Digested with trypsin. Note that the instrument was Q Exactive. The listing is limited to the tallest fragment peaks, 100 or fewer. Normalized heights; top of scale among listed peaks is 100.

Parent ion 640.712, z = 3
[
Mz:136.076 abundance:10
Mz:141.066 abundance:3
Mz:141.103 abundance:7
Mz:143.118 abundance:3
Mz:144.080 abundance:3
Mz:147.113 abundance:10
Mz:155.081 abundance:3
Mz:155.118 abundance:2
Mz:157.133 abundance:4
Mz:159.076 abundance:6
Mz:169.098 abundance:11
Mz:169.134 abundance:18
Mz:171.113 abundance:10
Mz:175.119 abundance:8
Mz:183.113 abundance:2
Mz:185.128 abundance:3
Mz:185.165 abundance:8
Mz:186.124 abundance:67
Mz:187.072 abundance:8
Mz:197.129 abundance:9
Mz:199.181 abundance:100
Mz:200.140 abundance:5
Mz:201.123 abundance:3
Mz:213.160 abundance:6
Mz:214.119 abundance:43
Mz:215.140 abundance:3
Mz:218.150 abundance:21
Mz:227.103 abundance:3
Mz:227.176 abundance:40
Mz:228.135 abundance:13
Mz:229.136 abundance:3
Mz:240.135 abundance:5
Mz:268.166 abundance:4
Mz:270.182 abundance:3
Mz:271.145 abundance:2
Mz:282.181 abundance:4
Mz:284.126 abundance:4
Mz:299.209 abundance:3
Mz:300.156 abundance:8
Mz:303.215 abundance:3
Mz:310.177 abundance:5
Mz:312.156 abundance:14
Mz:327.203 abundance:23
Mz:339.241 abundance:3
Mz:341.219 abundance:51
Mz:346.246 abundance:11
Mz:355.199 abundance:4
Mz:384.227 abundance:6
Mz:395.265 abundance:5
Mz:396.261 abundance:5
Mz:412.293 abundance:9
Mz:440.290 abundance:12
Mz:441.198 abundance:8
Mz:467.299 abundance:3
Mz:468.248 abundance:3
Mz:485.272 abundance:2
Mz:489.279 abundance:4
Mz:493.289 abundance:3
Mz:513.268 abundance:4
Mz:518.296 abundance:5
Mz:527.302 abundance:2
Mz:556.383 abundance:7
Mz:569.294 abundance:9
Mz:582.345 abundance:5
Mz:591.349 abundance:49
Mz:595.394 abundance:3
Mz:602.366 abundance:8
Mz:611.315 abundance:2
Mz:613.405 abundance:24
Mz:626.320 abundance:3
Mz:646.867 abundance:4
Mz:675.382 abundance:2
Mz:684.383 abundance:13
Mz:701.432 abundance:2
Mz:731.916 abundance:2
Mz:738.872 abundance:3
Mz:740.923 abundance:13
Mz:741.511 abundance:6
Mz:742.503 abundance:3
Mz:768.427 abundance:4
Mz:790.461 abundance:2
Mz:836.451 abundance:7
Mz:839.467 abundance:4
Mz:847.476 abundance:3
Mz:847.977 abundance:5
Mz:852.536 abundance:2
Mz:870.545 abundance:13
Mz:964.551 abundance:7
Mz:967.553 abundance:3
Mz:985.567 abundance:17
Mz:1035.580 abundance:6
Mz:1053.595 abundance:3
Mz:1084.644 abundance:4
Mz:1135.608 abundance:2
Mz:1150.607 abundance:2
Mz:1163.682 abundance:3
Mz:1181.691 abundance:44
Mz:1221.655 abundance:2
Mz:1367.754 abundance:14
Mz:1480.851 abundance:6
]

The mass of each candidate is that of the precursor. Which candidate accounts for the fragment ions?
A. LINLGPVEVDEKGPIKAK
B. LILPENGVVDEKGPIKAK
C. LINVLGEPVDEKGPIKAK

(C)

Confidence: 99%
Assigned peaks:
a2 199.18
KG internal 186.12
b3 341.22
y11(2+) 591.35
y11 1181.69
NV internal 214.12
b2 227.18
y6 613.41
INV internal 327.20
y2 218.15
PV-CO internal 169.13
y9 985.57
PVD internal 312.16
y13 1367.75
y8 870.55
IN internal 228.14
y14(2+) 740.92
y13(2+) 684.38
b4 440.29
y3 346.25
LG internal 171.11
y1 147.11
PVDEK internal 569.29
PV internal 197.13
a4 412.29
EPVD internal 441.20
VL-CO internal 185.17
LGE internal 300.16
GE internal 187.07
y5 556.38
VL internal 213.16
GE-CO internal 159.08
y14 1480.85
NVLG internal 384.23
y11-H2O(2+) 582.35
y2-H2O 200.14
y16(2+)+i 847.98
KGPI internal 396.26
y10 1084.64
GEP internal 284.13
GPI internal 268.17
y12-H2O(2+) 646.87
y5-NH3(2+) 270.18
y16(2+) 847.48
y11-H2O 1163.68
y9(2+) 493.29
GP internal 155.08
PVDEKG internal 626.32
y2-NH3 201.12
IN internal+i 229.14
y9-H2O 967.55
LG-CO internal 143.12
EP internal 227.10
PIK internal 339.24
y15(2+) 790.46
y8-H2O 852.54
y14-H2O(2+) 731.92
y13-H2O(2+) 675.38